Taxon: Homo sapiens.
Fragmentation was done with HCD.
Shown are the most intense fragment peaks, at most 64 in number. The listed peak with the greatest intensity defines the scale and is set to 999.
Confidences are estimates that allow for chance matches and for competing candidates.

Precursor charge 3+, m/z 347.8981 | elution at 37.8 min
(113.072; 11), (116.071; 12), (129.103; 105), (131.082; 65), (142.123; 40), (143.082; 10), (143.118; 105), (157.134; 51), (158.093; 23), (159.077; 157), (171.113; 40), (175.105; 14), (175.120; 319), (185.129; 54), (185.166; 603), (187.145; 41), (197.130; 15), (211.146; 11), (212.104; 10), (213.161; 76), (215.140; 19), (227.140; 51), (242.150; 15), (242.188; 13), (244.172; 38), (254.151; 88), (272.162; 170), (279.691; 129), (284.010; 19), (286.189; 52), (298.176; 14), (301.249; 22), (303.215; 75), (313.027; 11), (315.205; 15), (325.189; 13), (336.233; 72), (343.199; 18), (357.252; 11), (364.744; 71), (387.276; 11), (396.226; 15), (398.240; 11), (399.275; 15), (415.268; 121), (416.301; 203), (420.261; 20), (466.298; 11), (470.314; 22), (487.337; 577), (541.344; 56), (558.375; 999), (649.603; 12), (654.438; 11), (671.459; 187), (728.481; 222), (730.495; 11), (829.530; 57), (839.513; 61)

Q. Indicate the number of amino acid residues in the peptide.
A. 10 residues in total.

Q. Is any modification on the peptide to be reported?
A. Nope.

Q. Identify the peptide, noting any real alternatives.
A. VITGLAALKR (99%)

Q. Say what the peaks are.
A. 558.375 = y5, 185.166 = a2, 487.337 = y4, 175.120 = y1, 728.481 = y7, 416.301 = y3, 671.459 = y6, 272.162 = ITG internal, 159.077 = TG internal, 279.691 = y5 2+, 415.268 = y8 2+, 143.118 = GL-CO internal, 254.151 = ITG-H2O internal, 213.161 = b2, 303.215 = y2, 336.233 = y6 2+, 364.744 = y7 2+, 131.082 = TG-CO internal, 829.530 = y8, 541.344 = y5-NH3, 185.129 = LA internal, 286.189 = y2-NH3, 157.134 = LA-CO internal, 187.145 = IT-CO internal, 171.113 = GL internal, 244.172 = y4 2+, 158.093 = y1-NH3, 470.314 = y4-NH3, 215.140 = IT internal, 343.199 = TGLA internal, 399.275 = y3-NH3, 197.130 = IT-H2O internal, 242.150 = GLA internal, 242.188 = LK internal, 654.438 = y6-NH3, 143.082 = AA internal

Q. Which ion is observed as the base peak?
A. The signal at m/z 558.375 is annotated y5: the last 5 residues (AALKR), charge 1+.